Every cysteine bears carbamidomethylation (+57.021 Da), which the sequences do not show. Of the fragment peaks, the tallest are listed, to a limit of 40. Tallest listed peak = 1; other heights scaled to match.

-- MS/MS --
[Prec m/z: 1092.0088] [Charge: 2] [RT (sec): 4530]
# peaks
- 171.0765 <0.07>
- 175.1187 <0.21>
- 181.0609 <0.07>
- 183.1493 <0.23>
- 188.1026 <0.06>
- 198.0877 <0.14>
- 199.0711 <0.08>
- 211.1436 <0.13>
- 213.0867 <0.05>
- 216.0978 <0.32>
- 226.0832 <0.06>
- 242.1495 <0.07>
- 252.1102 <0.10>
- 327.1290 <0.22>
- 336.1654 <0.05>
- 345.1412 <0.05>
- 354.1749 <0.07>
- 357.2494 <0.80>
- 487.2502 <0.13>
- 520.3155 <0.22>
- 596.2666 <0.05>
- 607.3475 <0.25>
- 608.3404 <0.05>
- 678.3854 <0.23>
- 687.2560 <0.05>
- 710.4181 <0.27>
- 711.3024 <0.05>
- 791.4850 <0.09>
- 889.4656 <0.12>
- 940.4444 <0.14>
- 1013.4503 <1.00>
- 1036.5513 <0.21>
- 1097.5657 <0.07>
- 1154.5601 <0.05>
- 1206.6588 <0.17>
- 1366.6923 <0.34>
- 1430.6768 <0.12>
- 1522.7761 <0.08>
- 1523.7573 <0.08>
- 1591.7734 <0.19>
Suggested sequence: NTENSDGVCGINMLASYPIK
Posterior probability: 99%
Alternative assignments: nothing close
Modifications: only the fixed ones
Precursor mass error: -0.2 ppm
Order taken from the database: N1-T2, N4-D6, G7-V8, G10-I11, N12-L14, P18-K20
Peaks accounted for:
- y3, 357.25
- y12, 1366.69
- b2, 216.10
- y5, 607.35
- int(PI-28), 183.15
- y6, 678.39
- b3-18, 327.13
- y4, 520.32
- y9, 1036.55
- y11, 1206.66
- b2-18, 198.09
- int(PI), 211.14
- y14, 1522.78
- b2-17, 199.07
- a2, 188.10
- b3, 345.14

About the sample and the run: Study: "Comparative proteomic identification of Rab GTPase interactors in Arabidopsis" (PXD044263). The sample derives from Arabidopsis thaliana. Conditions of this sample: strain: Col-0; material: roots; treatment: naphthyl acetic acid; dose: 5 µM; time: 3 days after treatment (17 days growth); medium: 0.3x Murashige and Skoog, 1% sucrose, liquid; extract: anti-GFP co-immunoprecipitation of crosslinked microsomes. Protease: trypsin. Acquisition instrument: Q Exactive.